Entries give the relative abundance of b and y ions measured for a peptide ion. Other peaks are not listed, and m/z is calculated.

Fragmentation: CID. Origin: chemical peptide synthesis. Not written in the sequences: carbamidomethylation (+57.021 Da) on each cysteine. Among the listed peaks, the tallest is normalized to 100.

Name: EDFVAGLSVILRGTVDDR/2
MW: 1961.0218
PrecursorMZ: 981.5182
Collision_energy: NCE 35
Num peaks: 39
290.146 12 y2+
392.145 2 b3+
405.173 2 y3+
491.214 1 b4+
504.241 2 y4+
562.251 1 b5+
572.328 1 y10++
605.289 2 y5+
615.844 2 y11++
619.272 2 b6+
662.310 7 y6+
672.386 2 y12++
679.377 1 b13++
732.356 4 b7+
736.415 4 y14++
779.435 3 b15++
818.411 3 y7+
819.388 3 b8+
859.483 100 y16++
894.462 3 b17++
916.997 11 y17++
918.457 7 b9+
931.496 4 y8+
1031.541 3 b10+
1044.580 1 y9+
1143.648 1 y10+
1144.625 2 b11+
1230.680 3 y11+
1300.726 4 b12+
1343.764 1 y12+
1357.747 3 b13+
1400.786 1 y13+
1458.795 2 b14+
1471.823 2 y14+
1557.864 3 b15+
1672.891 44 b16+
1717.960 1 y16+
1787.917 11 b17+
1832.986 1 y17+

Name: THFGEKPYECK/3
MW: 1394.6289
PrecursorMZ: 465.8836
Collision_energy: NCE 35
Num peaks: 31
147.113 1 y1+
193.595 4 b3++
222.106 15 b4++
239.114 86 b2+
286.627 1 b5++
300.128 1 y4++
307.143 38 y2+
348.655 100 y5++
350.674 2 b6++
386.182 30 b3+
399.201 5 b7++
412.702 7 y6++
436.186 8 y3+
443.204 4 b4+
477.223 2 y7++
480.732 3 b8++
505.734 49 y8++
545.254 30 b9++
572.246 28 b5+
599.249 15 y4+
625.269 8 b10++
647.798 6 y10++
696.302 62 y5+
700.341 20 b6+
797.394 1 b7+
824.397 3 y6+
953.440 1 y7+
960.457 1 b8+
1010.461 1 y8+
1089.500 1 b9+
1157.530 1 y9+

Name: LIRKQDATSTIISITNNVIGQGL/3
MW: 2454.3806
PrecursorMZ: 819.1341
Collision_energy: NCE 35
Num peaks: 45
256.189 1 b4++
317.182 2 y3+
320.219 1 b5++
374.203 5 y4+
383.277 4 b3+
413.251 1 b7++
463.775 1 b8++
487.287 10 y5+
507.291 1 b9++
511.371 1 b4+
557.814 7 b10++
586.356 4 y6+
614.356 22 b11++
639.430 4 b5+
670.898 64 b12++
700.399 5 y7+
714.414 11 b13++
770.956 34 b14++
821.480 1 b15++
825.494 1 b7+
878.502 6 b16++
915.489 23 y9+
926.542 3 b8+
935.523 10 b17++
985.057 70 b18++
1013.574 4 b9+
1028.573 5 y10+
1037.063 2 y20++
1041.599 100 b19++
1070.110 19 b20++
1114.621 3 b10+
1115.605 29 y11+
1134.140 41 b21++
1162.650 10 b22++
1171.656 1 y22++
1227.706 1 b11+
1228.690 8 y12+
1340.790 1 b12+
1341.774 2 y13+
1427.822 1 b13+
1529.853 1 y15+
1540.906 1 b14+
1630.901 1 y16+
1641.953 1 b15+
1701.938 1 y17+

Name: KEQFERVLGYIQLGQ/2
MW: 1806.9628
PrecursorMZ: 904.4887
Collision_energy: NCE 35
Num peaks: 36
258.145 1 b2+
317.182 8 y3+
386.203 1 b3+
445.241 20 y4+
459.246 1 b7++
515.788 2 b8++
533.272 2 b4+
544.298 2 b9++
558.325 24 y5+
625.830 12 b10++
638.356 1 y11++
662.314 6 b5+
682.372 18 b11++
711.891 3 y12++
721.388 9 y6+
746.401 56 b12++
775.920 15 y13++
778.409 18 y7+
818.416 17 b6+
831.454 80 b14++
840.441 9 y14++
891.493 8 y8+
917.484 20 b7+
990.562 2 y9+
1030.568 100 b8+
1087.589 28 b9+
1146.663 12 y10+
1250.653 67 b10+
1275.706 5 y11+
1363.737 69 b11+
1422.774 6 y12+
1491.795 15 b12+
1550.833 5 y13+
1604.880 2 b13+
1661.901 3 b14+
1679.875 4 y14+

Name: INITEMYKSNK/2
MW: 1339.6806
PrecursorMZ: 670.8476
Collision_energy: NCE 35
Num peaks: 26
228.134 28 b2+
261.156 3 y2+
341.218 9 b3+
348.188 18 y3+
385.697 1 y6++
442.266 7 b4+
450.218 1 y7++
476.283 13 y4+
497.257 2 b8++
500.742 7 y8++
540.773 1 b9++
557.284 45 y9++
571.309 7 b5+
597.795 2 b10++
614.306 57 y10++
639.346 30 y5+
702.349 6 b6+
770.387 35 y6+
865.412 11 b7+
899.429 42 y7+
993.507 7 b8+
1000.477 100 y8+
1080.539 6 b9+
1113.561 40 y9+
1194.582 8 b10+
1227.604 3 y10+